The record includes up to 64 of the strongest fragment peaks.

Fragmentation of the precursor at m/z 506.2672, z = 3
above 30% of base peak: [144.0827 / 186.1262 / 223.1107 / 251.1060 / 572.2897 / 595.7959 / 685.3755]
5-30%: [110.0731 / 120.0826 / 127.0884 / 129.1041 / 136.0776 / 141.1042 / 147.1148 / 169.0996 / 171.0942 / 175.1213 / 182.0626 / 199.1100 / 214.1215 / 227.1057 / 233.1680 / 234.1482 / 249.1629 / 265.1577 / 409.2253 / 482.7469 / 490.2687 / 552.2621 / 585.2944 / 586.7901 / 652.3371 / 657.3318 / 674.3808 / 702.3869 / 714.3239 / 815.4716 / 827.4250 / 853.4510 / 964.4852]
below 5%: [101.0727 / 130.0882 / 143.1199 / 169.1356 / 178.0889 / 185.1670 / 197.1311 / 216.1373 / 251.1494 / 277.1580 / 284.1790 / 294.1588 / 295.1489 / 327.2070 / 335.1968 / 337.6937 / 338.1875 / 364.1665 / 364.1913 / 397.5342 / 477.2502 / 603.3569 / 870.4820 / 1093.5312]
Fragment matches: {"110.0731": "immonium H", "129.1041": "y1-H2O", "130.0882": "y1-NH3", "136.0776": "immonium Y", "147.1148": "y1", "186.1262": "a2", "214.1215": "b2", "216.1373": "y2-H2O", "234.1482": "y2", "327.2070": "b3", "335.1968": "y3", "364.1665": "int(PEH)", "397.5342": "y10+++", "477.2502": "int(IPEH)", "482.7469": "y8++", "585.2944": "y5", "586.7901": "y10-H2O++", "595.7959": "y10++", "652.3371": "y11++", "827.4250": "y7", "964.4852": "y8", "1093.5312": "y9"}
Leading candidate: NVIPEHLESYTSK (confidence 99%)
Chemical formula: C67H105N17O23 | Bond coverage: 9 of 12 | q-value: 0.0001

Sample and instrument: Conditions of this sample: material: bacterial cells; medium: meat simulation medium; time: exponential growth phase. Protein digestion was performed with trypsin. Acquisition details: instrument Q Exactive HF-X, fragmentation HCD.